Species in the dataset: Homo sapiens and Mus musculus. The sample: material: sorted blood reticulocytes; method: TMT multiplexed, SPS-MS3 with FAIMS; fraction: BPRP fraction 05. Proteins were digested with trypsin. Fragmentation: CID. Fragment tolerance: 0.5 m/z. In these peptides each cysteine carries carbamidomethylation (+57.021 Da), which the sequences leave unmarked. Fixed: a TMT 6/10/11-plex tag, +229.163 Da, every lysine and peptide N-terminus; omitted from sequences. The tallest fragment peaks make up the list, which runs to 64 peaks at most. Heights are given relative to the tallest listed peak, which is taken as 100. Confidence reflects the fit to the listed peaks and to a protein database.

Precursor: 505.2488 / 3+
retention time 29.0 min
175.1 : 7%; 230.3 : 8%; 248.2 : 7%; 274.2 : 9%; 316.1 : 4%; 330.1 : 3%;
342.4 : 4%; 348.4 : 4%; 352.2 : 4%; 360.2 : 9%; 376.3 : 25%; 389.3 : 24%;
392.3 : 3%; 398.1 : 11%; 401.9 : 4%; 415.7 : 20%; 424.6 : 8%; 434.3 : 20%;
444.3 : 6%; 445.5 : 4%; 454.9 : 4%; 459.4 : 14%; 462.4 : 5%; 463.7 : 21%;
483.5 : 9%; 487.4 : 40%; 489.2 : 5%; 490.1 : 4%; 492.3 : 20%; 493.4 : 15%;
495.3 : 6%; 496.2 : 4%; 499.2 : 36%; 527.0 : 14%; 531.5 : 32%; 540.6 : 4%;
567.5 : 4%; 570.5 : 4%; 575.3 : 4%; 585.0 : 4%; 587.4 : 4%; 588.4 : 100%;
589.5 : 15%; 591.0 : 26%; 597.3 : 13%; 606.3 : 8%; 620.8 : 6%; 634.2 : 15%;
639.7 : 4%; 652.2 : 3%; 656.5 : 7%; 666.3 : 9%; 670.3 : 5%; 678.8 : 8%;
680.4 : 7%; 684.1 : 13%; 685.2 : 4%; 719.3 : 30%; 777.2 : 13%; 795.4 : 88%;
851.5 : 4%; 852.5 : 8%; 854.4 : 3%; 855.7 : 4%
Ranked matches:
#1 TLSGME[-18.0106]SYCVR, probability 0.80
#2 TLSGMES[-18.0106]YCVR, probability 0.10
Measured neutral mass: 1512.725 Da
Ions assigned, taking the likeliest candidate: {"y1+": 175.1, "y2+": 274.2, "y3+": 434.3, "y4+": 597.3, "y6+": 795.4, "y6++": 398.1, "y7++": 463.7, "y8++": 492.3, "b2+": 444.3, "b4+": 588.4, "b5+": 719.3, "b5++": 360.2, "b6++": 415.7, "b7++": 459.4, "b9++": 620.8, "b10++": 670.3, "y5-H2O+": 666.3, "y6-H2O++": 389.3, "parent-H2O+++": 499.2, "b4+ M+1": 589.5}